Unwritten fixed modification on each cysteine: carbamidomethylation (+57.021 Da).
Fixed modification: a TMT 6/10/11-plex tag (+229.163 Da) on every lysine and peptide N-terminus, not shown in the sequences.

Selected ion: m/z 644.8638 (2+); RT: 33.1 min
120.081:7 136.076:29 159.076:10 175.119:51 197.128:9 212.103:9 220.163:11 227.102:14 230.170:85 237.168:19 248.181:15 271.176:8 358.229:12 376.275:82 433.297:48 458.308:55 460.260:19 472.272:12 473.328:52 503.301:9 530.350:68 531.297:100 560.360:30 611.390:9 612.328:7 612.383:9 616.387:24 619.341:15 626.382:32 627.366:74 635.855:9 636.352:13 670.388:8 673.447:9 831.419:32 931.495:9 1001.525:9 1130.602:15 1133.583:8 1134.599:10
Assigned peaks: y1 at 175.119 | y4 at 458.308 | y6 at 670.388 | y8 at 931.495 | b1 at 358.229 | b2 at 472.272 | b3 at 619.341 | b5 at 831.419 | b7 at 1001.525 | y2-NH3 at 271.176 | precursor-H2O²⁺ at 635.855 | precursor-NH3²⁺ at 636.352 | F immonium at 120.081 | intact tag at 230.170
Likeliest peptide: QNFPDVALR - 0.99
Mods: only the fixed ones
Share of listed intensity explained: 31%
Observed mass: 1287.713 Da

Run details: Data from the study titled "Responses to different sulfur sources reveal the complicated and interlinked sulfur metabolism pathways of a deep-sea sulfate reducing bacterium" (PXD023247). The sample was taken from Oceanidesulfovibrio marinus. Protease used: trypsin. These are HCD spectra acquired on Q Exactive Plus.